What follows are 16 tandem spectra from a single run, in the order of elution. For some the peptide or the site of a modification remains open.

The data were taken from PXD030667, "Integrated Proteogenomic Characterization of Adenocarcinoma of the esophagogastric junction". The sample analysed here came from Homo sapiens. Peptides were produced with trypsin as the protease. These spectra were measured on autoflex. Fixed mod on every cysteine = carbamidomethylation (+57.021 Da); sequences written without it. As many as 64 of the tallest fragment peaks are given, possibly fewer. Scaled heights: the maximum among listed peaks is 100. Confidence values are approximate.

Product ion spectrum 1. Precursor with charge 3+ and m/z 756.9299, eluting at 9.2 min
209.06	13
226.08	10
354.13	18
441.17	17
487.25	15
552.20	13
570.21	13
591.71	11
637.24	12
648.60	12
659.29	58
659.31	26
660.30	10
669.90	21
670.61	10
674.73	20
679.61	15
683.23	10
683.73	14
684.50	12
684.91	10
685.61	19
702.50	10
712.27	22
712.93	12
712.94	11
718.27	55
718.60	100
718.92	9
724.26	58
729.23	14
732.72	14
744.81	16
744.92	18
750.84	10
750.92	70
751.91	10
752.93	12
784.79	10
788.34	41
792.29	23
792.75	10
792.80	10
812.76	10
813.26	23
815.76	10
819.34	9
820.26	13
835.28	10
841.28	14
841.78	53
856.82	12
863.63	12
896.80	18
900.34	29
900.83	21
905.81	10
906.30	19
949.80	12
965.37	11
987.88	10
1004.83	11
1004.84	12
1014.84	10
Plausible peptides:
  ENQSEGKGS[+79.9663]DS[+79.9663]DSEGDNPEK - 0.45
  ENQSEGKGSDS[+79.9663]DS[+79.9663]EGDNPEK - 0.25
  ENQSEGKGS[+79.9663]DSDS[+79.9663]EGDNPEK - 0.20
Too few site-determining ions to place the modification firmly.
Protein's organism: Homo sapiens | Observed mass: 2267.768 Da
Fragment matches (first sequence): [(487.25, "y4"), (659.31, "y6"), (788.34, "y7"), (812.76, "y14^2"), (841.28, "y15^2"), (905.81, "y16^2"), (792.29, "y15-H3PO4^2"), (856.82, "y16-H3PO4^2"), (896.80, "y16-H2O^2"), (900.34, "y17-H3PO4^2"), (1004.84, "y18-NH3^2"), (226.08, "b2-H2O"), (441.17, "b4-H2O"), (570.21, "b5-H2O"), (732.72, "b13-NH3^2"), (724.26, "parent-H3PO4^3"), (750.92, "parent-H2O^3"), (906.30, "y16^2 isotope")]

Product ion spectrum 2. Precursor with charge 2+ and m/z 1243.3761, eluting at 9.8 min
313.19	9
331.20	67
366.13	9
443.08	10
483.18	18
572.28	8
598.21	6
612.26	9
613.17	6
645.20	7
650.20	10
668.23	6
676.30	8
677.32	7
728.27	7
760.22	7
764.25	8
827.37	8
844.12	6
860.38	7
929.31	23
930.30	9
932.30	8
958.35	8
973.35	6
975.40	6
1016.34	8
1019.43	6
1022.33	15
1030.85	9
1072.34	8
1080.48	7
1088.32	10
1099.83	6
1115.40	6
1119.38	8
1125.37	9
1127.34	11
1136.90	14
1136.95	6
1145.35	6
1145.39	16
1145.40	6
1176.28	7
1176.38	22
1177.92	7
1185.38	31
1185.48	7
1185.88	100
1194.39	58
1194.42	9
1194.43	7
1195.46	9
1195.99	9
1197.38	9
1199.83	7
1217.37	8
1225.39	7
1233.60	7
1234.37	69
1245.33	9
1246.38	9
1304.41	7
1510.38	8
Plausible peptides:
  ESEHDSDESS[+79.9663]DDDS[+79.9663]DSEEPSK - 0.60
  ESEHDSDESS[+79.9663]DDDSDS[+79.9663]EEPSK - 0.15
  ESEHDSDES[+79.9663]SDDDS[+79.9663]DSEEPSK - 0.05
Too few site-determining ions to place the modification firmly.
Protein's organism: Homo sapiens | Observed mass: 2484.738 Da
Fragment matches (first sequence): [(331.20, "y3"), (958.35, "y8"), (483.18, "b4"), (598.21, "b5"), (929.31, "b8"), (1016.34, "b9"), (313.19, "y3-H2O"), (1510.38, "b13-H2O"), (1194.39, "parent-H3PO4^2"), (1234.37, "parent-H2O^2")]

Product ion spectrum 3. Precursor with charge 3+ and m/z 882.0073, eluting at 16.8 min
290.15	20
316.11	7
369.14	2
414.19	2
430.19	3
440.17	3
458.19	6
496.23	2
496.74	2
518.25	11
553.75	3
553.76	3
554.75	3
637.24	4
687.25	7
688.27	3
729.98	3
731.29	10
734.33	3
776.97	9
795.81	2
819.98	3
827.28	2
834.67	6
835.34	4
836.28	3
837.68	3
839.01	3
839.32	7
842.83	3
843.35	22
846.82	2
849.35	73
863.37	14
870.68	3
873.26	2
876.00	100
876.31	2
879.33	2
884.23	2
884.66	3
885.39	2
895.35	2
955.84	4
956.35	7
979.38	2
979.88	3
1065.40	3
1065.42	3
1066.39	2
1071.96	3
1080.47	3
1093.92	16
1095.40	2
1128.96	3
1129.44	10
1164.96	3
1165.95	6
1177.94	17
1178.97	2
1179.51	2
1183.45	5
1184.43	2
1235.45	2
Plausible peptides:
  EGEAAGGDHETESTS[+79.9663]DKETDIDDR - 0.65
  EGEAAGGDHETES[+79.9663]TSDKETDIDDR - 0.25
  EGEAAGGDHETEST[+79.9663]SDKETDIDDR - 0.10
Too few site-determining ions to place the modification firmly.
Protein's organism: Homo sapiens | Observed mass: 2643.000 Da
Fragment matches (first sequence): [(290.15, "y2"), (518.25, "y4"), (734.33, "y6"), (863.37, "y7"), (496.23, "y8^2"), (553.75, "y9^2"), (637.24, "y10^2"), (731.29, "y12^2"), (795.81, "y13^2"), (979.38, "y16^2"), (1065.42, "y18^2"), (1093.92, "y19^2"), (1129.44, "y20^2"), (1164.96, "y21^2"), (776.97, "y21^3"), (819.98, "y22^3"), (316.11, "b3"), (458.19, "b5"), (687.25, "b8"), (1183.45, "b12"), (827.28, "b16^2"), (955.84, "b18^2"), (1177.94, "b22^2"), (1235.45, "b23^2"), (1080.47, "y20-H3PO4^2"), (369.14, "b4-H2O"), (440.17, "b5-H2O"), (1128.96, "b22-H3PO4^2"), (430.19, "a5"), (849.35, "parent-H3PO4^3"), (876.00, "parent-H2O^3"), (496.74, "y8^2 isotope"), (956.35, "b18^2 isotope"), (979.88, "y16^2 isotope")]

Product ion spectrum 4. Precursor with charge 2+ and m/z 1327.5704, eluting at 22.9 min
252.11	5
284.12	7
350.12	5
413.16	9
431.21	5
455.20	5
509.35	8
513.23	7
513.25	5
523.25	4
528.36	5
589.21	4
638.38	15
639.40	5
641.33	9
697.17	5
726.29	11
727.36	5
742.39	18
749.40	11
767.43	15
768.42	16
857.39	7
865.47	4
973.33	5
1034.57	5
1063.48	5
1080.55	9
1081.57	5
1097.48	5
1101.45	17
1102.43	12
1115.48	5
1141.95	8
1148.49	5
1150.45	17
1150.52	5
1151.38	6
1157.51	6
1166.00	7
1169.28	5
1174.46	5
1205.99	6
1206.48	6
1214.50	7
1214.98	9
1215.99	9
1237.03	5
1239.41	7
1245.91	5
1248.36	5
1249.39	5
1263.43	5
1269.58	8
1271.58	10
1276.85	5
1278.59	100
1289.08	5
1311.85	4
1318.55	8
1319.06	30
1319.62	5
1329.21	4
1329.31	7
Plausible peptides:
  LLKPGEEPSEYT[+79.9663]DEEDTKDHNK - 0.60
  LLKPGEEPS[+79.9663]EYTDEEDTKDHNK - 0.25
Too few site-determining ions to place the modification firmly.
Protein's organism: Homo sapiens | Observed mass: 2653.126 Da
Fragment matches (first sequence): [(513.25, "y4"), (641.33, "y5"), (742.39, "y6"), (1115.48, "y9"), (1150.45, "y19^2"), (1214.50, "y20^2"), (509.35, "b5"), (638.38, "b6"), (767.43, "b7"), (1080.55, "b10"), (1097.48, "y9-H2O"), (1101.45, "y19-H3PO4^2"), (1141.95, "y19-NH3^2"), (1205.99, "y20-NH3^2"), (1278.59, "parent-H3PO4^2"), (1318.55, "parent-H2O^2"), (1319.06, "parent-NH3^2"), (252.11, "internal HN"), (413.16, "internal PGEE")]

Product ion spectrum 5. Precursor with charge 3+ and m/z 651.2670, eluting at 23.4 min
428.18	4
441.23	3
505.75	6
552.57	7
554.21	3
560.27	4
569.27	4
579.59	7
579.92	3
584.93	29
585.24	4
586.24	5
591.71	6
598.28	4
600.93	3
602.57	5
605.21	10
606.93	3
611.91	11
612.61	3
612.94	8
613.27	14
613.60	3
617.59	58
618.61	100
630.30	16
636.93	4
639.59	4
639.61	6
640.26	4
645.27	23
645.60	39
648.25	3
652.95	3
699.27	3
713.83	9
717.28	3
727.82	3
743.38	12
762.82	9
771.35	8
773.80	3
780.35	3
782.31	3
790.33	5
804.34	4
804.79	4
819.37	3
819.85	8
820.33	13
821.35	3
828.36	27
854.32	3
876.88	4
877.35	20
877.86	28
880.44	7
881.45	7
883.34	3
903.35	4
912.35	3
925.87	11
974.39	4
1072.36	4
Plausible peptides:
  TPNDGS[+79.9663]YEQHISHMQK - 0.99
Calculated mass: 1950.7931 Da | Matched intensity: 72% | Protein's organism: Homo sapiens | Observed mass: 1950.779 Da
Fragment matches: [(630.30, "y5"), (743.38, "y6"), (880.44, "y7"), (569.27, "y9^2"), (762.82, "y12^2"), (820.33, "y13^2"), (877.35, "y14^2"), (925.87, "y15^2"), (617.59, "y15^3"), (428.18, "b4"), (1072.36, "b9"), (605.21, "b10^2"), (773.80, "b13^2"), (903.35, "b15^2"), (613.27, "y5-NH3"), (560.27, "y9-H2O^2"), (713.83, "y12-H3PO4^2"), (771.35, "y13-H3PO4^2"), (828.36, "y14-H3PO4^2"), (876.88, "y15-H3PO4^2"), (554.21, "b6-H3PO4"), (717.28, "b7-H3PO4"), (974.39, "b9-H3PO4"), (790.33, "b14-H3PO4^2"), (618.61, "parent-H3PO4^3"), (645.27, "parent-H2O^3"), (645.60, "parent-NH3^3"), (877.86, "y14^2 isotope"), (881.45, "y7 isotope")]

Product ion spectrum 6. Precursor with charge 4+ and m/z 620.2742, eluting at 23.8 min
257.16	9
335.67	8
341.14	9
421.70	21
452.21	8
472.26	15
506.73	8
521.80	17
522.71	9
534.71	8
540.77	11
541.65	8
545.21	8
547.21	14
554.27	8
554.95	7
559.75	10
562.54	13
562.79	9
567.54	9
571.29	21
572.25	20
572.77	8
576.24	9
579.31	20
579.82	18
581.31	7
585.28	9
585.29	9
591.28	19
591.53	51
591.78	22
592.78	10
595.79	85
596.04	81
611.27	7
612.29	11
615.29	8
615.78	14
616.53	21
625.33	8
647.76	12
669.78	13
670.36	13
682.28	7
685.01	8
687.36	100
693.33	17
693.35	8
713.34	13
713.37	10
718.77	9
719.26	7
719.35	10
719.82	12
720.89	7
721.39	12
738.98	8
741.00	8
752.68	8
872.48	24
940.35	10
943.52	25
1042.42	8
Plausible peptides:
  KES[+79.9663]KEEETS[+79.9663]IDVAGKPNEVTK - 0.95
Calculated mass: 2477.0976 Da | Matched intensity: 51% | Protein's organism: Homo sapiens | Observed mass: 2477.068 Da
Fragment matches: [(687.36, "y6"), (872.48, "y8"), (943.52, "y9"), (472.26, "y9^2"), (521.80, "y10^2"), (579.31, "y11^2"), (719.35, "y13^2"), (741.00, "y19^3"), (682.28, "b5"), (940.35, "b7"), (718.77, "b11^2"), (335.67, "y6-NH3^2"), (670.36, "y13-H3PO4^2"), (720.89, "y14-H3PO4^2"), (713.34, "b6-H3PO4"), (421.70, "b7-H3PO4^2"), (669.78, "b11-H3PO4^2"), (595.79, "parent-H3PO4^4"), (615.78, "parent-H2O^4"), (257.16, "internal AGK"), (596.04, "parent-H3PO4^4 isotope"), (721.39, "y14-H3PO4^2 isotope")]

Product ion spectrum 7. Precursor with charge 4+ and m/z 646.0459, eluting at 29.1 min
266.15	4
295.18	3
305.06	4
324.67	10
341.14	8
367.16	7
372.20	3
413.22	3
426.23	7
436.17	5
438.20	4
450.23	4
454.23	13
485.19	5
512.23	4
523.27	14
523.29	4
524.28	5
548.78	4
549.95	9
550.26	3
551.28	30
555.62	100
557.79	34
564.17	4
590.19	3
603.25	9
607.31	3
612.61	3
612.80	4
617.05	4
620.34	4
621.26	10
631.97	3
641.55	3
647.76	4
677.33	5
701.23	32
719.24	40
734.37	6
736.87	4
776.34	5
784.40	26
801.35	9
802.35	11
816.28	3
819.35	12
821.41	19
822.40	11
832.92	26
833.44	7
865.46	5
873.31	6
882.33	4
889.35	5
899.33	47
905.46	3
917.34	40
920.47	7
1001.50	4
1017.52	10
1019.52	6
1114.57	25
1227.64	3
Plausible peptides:
  HS[+79.9663]PTSEPTPPGDALPPVSSPHTHR - 0.98
Calculated mass: 2580.1758 Da | Matched intensity: 75% | Protein's organism: Homo sapiens | Observed mass: 2580.154 Da
Fragment matches: [(413.22, "y3"), (734.37, "y6"), (821.41, "y7"), (920.47, "y8"), (1017.52, "y9"), (1114.57, "y10"), (557.79, "y10^2"), (372.20, "y10^3"), (1227.64, "y11"), (784.40, "y15^2"), (523.27, "y15^3"), (832.92, "y16^2"), (555.62, "y16^3"), (305.06, "b2"), (590.19, "b5"), (719.24, "b6"), (816.28, "b7"), (917.34, "b8"), (548.78, "y10-H2O^2"), (621.26, "b6-H3PO4"), (701.23, "b6-H2O"), (819.35, "b8-H3PO4"), (899.33, "b8-H2O"), (641.55, "parent-H2O^4"), (341.14, "internal PGDA"), (367.16, "internal PPGD"), (438.20, "internal PPGDA"), (454.23, "internal PGDAL"), (512.23, "internal PTSEP"), (551.28, "internal PPGDAL")]

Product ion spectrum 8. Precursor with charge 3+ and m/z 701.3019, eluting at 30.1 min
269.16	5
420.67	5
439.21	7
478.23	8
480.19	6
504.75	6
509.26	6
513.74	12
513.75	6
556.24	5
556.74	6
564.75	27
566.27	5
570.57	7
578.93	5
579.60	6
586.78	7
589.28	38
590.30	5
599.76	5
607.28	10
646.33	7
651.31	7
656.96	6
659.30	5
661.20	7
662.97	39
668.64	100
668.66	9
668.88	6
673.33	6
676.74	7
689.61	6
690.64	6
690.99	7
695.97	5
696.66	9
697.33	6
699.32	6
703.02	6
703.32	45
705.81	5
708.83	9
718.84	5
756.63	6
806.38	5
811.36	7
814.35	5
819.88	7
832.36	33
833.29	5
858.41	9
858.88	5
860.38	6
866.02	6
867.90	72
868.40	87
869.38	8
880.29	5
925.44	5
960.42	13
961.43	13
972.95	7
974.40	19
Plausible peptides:
  S[+79.9663]SLPLDHGSPAQENPESEK - 0.55
  SS[+79.9663]LPLDHGSPAQENPESEK - 0.30
Too few site-determining ions to place the modification firmly.
Protein's organism: Homo sapiens | Observed mass: 2100.884 Da
Fragment matches (first sequence): [(589.28, "y5"), (703.32, "y6"), (832.36, "y7"), (960.42, "y8"), (564.75, "y10^2"), (867.90, "y16^2"), (974.40, "b9"), (814.35, "y7-H2O"), (556.24, "y10-NH3^2"), (599.76, "y11-NH3^2"), (651.31, "b13-H3PO4^2"), (668.64, "parent-H3PO4^3"), (607.28, "internal PLDHGS"), (556.74, "y10-NH3^2 isotope"), (868.40, "y16^2 isotope"), (961.43, "y8 isotope")]

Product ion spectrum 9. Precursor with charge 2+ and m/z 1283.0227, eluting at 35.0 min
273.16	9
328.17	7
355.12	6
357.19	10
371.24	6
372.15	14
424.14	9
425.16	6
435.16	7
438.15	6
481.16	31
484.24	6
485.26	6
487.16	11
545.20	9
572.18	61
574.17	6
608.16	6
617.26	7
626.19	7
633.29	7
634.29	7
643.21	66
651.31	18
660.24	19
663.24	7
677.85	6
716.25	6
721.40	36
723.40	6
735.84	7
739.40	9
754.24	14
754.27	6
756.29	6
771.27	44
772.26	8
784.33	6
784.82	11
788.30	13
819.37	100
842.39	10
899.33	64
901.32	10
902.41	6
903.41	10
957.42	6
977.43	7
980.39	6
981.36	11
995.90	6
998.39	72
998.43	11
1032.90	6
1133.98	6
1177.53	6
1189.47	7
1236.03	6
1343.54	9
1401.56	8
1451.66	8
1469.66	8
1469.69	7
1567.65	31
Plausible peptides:
  [-17.0265]-QENCGAQQVPAGPGTST[+79.9663]PPSS[+79.9663]PVR - 0.60
  [-17.0265]-QENCGAQQVPAGPGTST[+79.9663]PPS[+79.9663]SPVR - 0.10
  [-17.0265]-QENCGAQQVPAGPGT[+79.9663]STPPSS[+79.9663]PVR - 0.05
  [-17.0265]-QENCGAQQVPAGPGTS[+79.9663]TPPSS[+79.9663]PVR - 0.05
Too few site-determining ions to place the modification firmly.
Protein's organism: Homo sapiens | Observed mass: 2564.031 Da
Fragment matches (first sequence): [(371.24, "y3"), (819.37, "y7"), (1567.65, "y15"), (784.33, "y15^2"), (355.12, "b3"), (572.18, "b5"), (643.21, "b6"), (771.27, "b7"), (899.33, "b8"), (998.39, "b9"), (721.40, "y7-H3PO4"), (902.41, "y8-H3PO4"), (1469.69, "y15-H3PO4"), (626.19, "b6-NH3"), (754.24, "b7-NH3"), (980.39, "b9-H2O"), (981.36, "b9-NH3"), (784.82, "y15^2 isotope")]

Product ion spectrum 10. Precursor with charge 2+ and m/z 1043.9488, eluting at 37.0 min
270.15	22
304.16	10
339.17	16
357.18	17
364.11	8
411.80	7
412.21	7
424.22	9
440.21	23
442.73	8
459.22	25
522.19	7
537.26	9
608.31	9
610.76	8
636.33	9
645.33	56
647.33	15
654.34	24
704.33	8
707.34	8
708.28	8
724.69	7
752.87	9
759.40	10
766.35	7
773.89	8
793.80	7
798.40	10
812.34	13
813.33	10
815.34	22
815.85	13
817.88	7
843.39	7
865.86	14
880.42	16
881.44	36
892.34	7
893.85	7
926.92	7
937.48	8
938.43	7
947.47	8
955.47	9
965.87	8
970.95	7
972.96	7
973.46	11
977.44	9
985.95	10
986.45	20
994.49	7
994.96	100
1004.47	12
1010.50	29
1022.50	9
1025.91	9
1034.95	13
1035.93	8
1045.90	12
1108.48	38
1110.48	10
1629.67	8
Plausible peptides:
  TPASTPVSGT[+79.9663]PQAS[+79.9663]PMIER - 0.60
  TPASTPVS[+79.9663]GTPQAS[+79.9663]PMIER - 0.40
Too few site-determining ions to place the modification firmly.
Protein's organism: Homo sapiens | Observed mass: 2085.883 Da
Fragment matches (first sequence): [(304.16, "y2"), (645.33, "y5"), (812.34, "y6"), (1108.48, "y9"), (1629.67, "y14"), (815.34, "y14^2"), (865.86, "y15^2"), (270.15, "b3"), (357.18, "b4"), (654.34, "b7"), (798.40, "b9"), (1010.50, "y9-H3PO4"), (708.28, "y12-H2O^2"), (766.35, "y14-H3PO4^2"), (339.17, "b4-H2O"), (440.21, "b5-H2O"), (537.26, "b6-H2O"), (636.33, "b7-H2O"), (881.44, "b10-H3PO4"), (994.96, "parent-H3PO4^2"), (1034.95, "parent-H2O^2")]

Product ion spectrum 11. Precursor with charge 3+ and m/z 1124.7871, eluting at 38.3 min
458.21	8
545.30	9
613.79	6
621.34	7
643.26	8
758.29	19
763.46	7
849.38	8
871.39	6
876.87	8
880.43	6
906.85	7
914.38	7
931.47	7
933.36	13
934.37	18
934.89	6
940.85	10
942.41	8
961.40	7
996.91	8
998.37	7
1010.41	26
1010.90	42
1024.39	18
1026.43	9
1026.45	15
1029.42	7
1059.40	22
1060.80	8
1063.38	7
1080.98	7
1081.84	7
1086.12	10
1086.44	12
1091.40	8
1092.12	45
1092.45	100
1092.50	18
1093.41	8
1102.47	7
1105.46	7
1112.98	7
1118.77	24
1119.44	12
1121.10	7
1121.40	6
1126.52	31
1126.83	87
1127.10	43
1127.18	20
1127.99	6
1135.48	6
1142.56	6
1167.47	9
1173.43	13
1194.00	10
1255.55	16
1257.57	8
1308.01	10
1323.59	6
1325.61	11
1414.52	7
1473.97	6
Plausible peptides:
  GARPPAAGPGGDEDEDEEDT[+79.9663]APESALDTS[+79.9663]LDK - 0.65
  GARPPAAGPGGDEDEDEEDT[+79.9663]APESALDT[+79.9663]SLDK - 0.20
Too few site-determining ions to place the modification firmly.
Protein's organism: Homo sapiens | Observed mass: 3371.339 Da
Fragment matches (first sequence): [(643.26, "y5"), (758.29, "y6"), (871.39, "y7"), (942.41, "y8"), (1029.42, "y9"), (1255.55, "y11"), (940.85, "y16^2"), (998.37, "y17^2"), (621.34, "b7"), (933.36, "b19^2"), (1059.40, "b21^2"), (1308.01, "b26^2"), (545.30, "y5-H3PO4"), (931.47, "y9-H3PO4"), (1010.41, "b21-H3PO4^2"), (1092.12, "parent-H3PO4^3"), (1118.77, "parent-H2O^3"), (1092.45, "parent-H3PO4^3 isotope")]

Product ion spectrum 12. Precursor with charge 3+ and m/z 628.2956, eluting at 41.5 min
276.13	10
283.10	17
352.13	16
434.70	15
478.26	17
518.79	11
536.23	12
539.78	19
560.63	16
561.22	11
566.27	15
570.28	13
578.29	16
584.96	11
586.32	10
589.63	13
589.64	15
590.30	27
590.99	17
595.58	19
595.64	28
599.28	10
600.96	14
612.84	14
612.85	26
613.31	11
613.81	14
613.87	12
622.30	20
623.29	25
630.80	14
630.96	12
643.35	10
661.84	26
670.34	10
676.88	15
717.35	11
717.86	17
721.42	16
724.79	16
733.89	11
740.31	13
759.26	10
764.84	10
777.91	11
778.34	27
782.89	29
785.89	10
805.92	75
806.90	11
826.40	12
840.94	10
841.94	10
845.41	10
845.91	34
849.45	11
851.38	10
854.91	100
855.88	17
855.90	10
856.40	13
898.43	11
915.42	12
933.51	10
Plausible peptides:
  SSGSNQPFPIKPLS[+79.9663]ESK - 0.55
  SSGSNQPFPIKPLSES[+79.9663]K - 0.45
Too few site-determining ions to place the modification firmly.
Protein's organism: Homo sapiens | Observed mass: 1881.865 Da
Fragment matches (first sequence): [(740.31, "y6"), (434.70, "y7^2"), (539.78, "y9^2"), (613.31, "y10^2"), (661.84, "y11^2"), (782.89, "y13^2"), (826.40, "y14^2"), (854.91, "y15^2"), (570.28, "y15^3"), (898.43, "y16^2"), (599.28, "y16^3"), (561.22, "b6"), (851.38, "y7-NH3"), (612.85, "y11-H3PO4^2"), (676.88, "y12-H3PO4^2"), (717.35, "y12-NH3^2"), (733.89, "y13-H3PO4^2"), (805.92, "y15-H3PO4^2"), (845.91, "y15-H2O^2"), (595.64, "parent-H3PO4^3"), (622.30, "parent-H2O^3"), (613.81, "y10^2 isotope"), (717.86, "y12-NH3^2 isotope")]

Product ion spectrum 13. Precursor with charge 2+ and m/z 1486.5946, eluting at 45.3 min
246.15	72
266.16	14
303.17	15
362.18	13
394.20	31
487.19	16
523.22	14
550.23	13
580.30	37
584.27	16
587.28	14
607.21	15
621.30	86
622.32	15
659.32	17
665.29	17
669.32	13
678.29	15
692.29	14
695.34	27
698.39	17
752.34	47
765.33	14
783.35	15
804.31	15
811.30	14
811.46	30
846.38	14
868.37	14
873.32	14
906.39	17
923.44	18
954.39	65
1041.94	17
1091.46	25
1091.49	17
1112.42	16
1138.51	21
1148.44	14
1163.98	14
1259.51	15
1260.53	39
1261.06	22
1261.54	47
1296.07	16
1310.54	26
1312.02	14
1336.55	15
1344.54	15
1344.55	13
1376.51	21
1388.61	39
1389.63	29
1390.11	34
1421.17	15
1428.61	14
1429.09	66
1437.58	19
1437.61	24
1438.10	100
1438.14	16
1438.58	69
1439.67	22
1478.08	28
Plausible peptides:
  S[+79.9663]VSPVQDLDDDTPPS[+79.9663]PAHSDMPYDAR - 0.40
  SVS[+79.9663]PVQDLDDDTPPS[+79.9663]PAHSDMPYDAR - 0.20
  S[+79.9663]VSPVQDLDDDT[+79.9663]PPSPAHSDMPYDAR - 0.15
  SVS[+79.9663]PVQDLDDDT[+79.9663]PPSPAHSDMPYDAR - 0.10
Too few site-determining ions to place the modification firmly.
Protein's organism: Homo sapiens | Observed mass: 2971.175 Da
Fragment matches (first sequence): [(246.15, "y2"), (621.30, "y5"), (752.34, "y6"), (954.39, "y8"), (1091.46, "y9"), (1261.54, "y22^2"), (550.23, "b5"), (678.29, "b6"), (906.39, "b8"), (1261.06, "y23-H3PO4^2"), (1344.55, "y24-H2O^2"), (580.30, "b6-H3PO4"), (695.34, "b7-H3PO4"), (923.44, "b9-H3PO4"), (1437.61, "parent-H3PO4^2"), (1478.08, "parent-NH3^2")]

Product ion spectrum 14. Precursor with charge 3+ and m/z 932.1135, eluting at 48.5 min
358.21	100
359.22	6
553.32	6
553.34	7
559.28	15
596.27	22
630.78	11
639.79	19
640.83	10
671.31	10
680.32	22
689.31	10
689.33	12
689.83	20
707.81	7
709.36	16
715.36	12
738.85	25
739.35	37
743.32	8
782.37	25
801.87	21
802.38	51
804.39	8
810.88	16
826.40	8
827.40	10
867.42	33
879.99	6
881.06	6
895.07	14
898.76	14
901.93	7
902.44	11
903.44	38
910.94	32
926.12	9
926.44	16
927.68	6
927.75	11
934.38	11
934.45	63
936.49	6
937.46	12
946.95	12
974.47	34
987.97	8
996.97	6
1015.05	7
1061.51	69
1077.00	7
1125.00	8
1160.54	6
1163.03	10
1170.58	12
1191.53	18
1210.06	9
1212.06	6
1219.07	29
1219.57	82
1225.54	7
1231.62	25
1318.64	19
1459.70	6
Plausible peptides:
  EVSSRPST[+79.9663]PGLSVVSGISATSEDIPNK - 0.55
  EVSSRPS[+79.9663]TPGLSVVSGISATSEDIPNK - 0.40
Too few site-determining ions to place the modification firmly.
Protein's organism: Homo sapiens | Observed mass: 2793.319 Da
Fragment matches (first sequence): [(358.21, "y3"), (715.36, "y6"), (802.38, "y7"), (903.44, "y8"), (974.47, "y9"), (1061.51, "y10"), (1231.62, "y12"), (1318.64, "y13"), (709.36, "y14^2"), (559.28, "b5"), (1191.53, "b11"), (596.27, "b11^2"), (738.85, "b14^2"), (782.37, "b15^2"), (810.88, "b16^2"), (867.42, "b17^2"), (910.94, "b18^2"), (996.97, "b20^2"), (1219.07, "b24^2"), (826.40, "b8-H3PO4"), (630.78, "b12-H2O^2"), (680.32, "b13-H2O^2"), (801.87, "b16-H2O^2"), (901.93, "b18-H2O^2"), (937.46, "b19-H2O^2"), (987.97, "b20-H2O^2"), (1210.06, "b24-H2O^2"), (926.44, "parent-NH3^3"), (739.35, "b14^2 isotope"), (902.44, "b18-H2O^2 isotope"), (1219.57, "b24^2 isotope")]

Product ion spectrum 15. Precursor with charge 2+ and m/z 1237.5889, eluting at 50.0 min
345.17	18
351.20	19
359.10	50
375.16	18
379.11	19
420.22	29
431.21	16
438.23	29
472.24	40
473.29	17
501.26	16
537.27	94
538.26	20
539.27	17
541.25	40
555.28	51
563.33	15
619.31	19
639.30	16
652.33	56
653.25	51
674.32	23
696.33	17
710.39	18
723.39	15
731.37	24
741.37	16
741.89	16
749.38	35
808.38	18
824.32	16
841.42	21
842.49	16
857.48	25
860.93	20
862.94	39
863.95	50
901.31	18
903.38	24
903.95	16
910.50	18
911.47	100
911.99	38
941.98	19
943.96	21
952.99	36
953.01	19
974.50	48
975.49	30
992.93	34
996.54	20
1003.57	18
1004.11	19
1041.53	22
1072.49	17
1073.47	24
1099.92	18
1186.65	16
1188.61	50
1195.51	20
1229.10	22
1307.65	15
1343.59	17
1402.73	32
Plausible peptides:
  EVDKT[+79.9663]PPPQPPLISSMDSISQK - 0.90
Calculated mass: 2473.1812 Da | Matched intensity: 37% | Protein's organism: Homo sapiens | Observed mass: 2473.163 Da
Fragment matches: [(808.38, "y7"), (1402.73, "y13"), (862.94, "y16^2"), (911.47, "y17^2"), (472.24, "b4"), (653.25, "b5"), (1072.49, "b9"), (345.17, "y3-NH3"), (952.99, "y18-H3PO4^2"), (555.28, "b5-H3PO4"), (652.33, "b6-H3PO4"), (749.38, "b7-H3PO4"), (974.50, "b9-H3PO4"), (1188.61, "parent-H3PO4^2"), (1229.10, "parent-NH3^2"), (420.22, "internal PPPQ")]

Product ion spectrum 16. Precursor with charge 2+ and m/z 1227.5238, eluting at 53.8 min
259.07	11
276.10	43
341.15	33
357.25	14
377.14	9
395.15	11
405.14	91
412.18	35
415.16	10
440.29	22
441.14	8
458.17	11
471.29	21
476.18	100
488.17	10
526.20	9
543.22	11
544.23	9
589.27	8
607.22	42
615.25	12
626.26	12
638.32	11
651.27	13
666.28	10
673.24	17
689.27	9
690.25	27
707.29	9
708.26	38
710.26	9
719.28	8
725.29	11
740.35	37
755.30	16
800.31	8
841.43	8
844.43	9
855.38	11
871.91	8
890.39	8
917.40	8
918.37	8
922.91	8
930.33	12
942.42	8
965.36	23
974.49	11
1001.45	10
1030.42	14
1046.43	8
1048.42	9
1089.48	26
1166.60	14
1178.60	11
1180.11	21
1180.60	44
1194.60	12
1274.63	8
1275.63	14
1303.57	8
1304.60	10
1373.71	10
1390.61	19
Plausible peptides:
  M[+15.9949]QEAMTQEVSDVFSDTTT[+79.9663]PIK - 0.95
Calculated mass: 2453.0379 Da | Matched intensity: 54% | Protein's organism: Homo sapiens | Observed mass: 2453.033 Da
Fragment matches: [(357.25, "y3"), (740.35, "y6"), (855.38, "y7"), (942.42, "y8"), (1089.48, "y9"), (1303.57, "y11"), (1390.61, "y12"), (276.10, "b2"), (405.14, "b3"), (476.18, "b4"), (607.22, "b5"), (708.26, "b6"), (965.36, "b8"), (440.29, "y4-H3PO4"), (844.43, "y8-H3PO4"), (259.07, "b2-NH3"), (412.18, "b4-CH4SO"), (458.17, "b4-H2O"), (543.22, "b5-CH4SO"), (690.25, "b6-H2O"), (1046.43, "b9-H2O"), (377.14, "a3")]